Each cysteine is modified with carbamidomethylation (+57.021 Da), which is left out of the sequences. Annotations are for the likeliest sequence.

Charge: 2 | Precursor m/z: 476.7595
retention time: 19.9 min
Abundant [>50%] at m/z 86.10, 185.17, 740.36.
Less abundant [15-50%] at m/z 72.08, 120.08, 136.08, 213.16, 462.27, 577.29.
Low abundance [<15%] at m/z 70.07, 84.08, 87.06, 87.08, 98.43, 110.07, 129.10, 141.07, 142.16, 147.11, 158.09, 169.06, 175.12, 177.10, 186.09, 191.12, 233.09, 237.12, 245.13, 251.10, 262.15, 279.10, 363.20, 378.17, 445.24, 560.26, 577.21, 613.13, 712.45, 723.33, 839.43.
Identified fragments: 175.12 (y1), 262.15 (y2), 363.20 (y3), 462.27 (y4), 577.29 (y5), 740.36 (y6), 839.43 (y7), 213.16 (b2), 158.09 (y1-NH3), 245.13 (y2-NH3), 445.24 (y4-NH3), 560.26 (y5-NH3), 723.33 (y6-NH3), 185.17 (a2), 251.10 (int YD-CO), 279.10 (int YD), 378.17 (int VYD), 72.08 (imm V), 86.10 (imm L/I), 136.08 (imm Y)
Best candidate: LVYDVTSR 0.99
Mods: none | Calculated mass: 951.5025 Da | Precursor error: +2.0 ppm | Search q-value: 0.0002 | Taxon: Anaerostipes caccae | Order not fixed by the main ion series: none

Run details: Species in the dataset: Anaerostipes caccae and Pseudoramibacter alactolyticus. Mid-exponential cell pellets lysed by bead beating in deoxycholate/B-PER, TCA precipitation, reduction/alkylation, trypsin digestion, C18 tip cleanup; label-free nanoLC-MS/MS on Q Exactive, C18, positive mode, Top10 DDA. Sample conditions: material: cells; time: mid-exponential phase. Digest: trypsin. The instrument in this experiment was Q Exactive; ions were fragmented by HCD.